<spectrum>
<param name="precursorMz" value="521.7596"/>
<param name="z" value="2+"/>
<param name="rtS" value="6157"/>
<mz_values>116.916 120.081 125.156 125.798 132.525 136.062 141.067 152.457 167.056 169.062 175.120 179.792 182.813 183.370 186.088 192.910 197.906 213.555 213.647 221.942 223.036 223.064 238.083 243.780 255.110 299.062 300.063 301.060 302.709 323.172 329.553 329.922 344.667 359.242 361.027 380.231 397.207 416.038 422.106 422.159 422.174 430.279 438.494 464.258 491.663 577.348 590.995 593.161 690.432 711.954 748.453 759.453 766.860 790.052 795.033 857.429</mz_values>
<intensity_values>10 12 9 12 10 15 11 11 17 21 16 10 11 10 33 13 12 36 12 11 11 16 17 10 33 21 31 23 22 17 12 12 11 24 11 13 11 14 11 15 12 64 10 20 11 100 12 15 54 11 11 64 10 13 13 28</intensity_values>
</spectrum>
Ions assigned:
* 175.120 = y1 +R
* 359.242 = y3 +AL
* 430.279 = y4 +A
* 577.348 = y5 +F
* 690.432 = y6 +L
* 857.429 = y7 +S(ph)
* 186.088 = b2 +GQ
* 759.453 = y7-H3PO4
* 380.231 = y7-H3PO4++
* 169.062 = b2-NH3
* 255.110 = b3-H3PO4
* 120.081 = imm(F)
Rank 1: GQS(ph)LFAALR
Probability: 99%
Modifications: phosphorylation on S3 | Chemical formula: C43H72N13O15P | Backbone bonds with an ion: 6 of 8 | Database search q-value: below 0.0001 | Protein's organism: Homo sapiens | Precursor neutral mass: 1041.505 Da | Order taken from the database: G1-Q2, A7-L8

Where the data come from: The material is from Homo sapiens. Conditions of this sample: material: brain tissue, perirhinal cortex; clinical group: Alzheimer's disease (Braak stage III-IV); extract: Fe(III)-IMAC phosphopeptide enrichment. Enzyme used for proteolysis: trypsin. These are HCD spectra acquired on Q Exactive HF.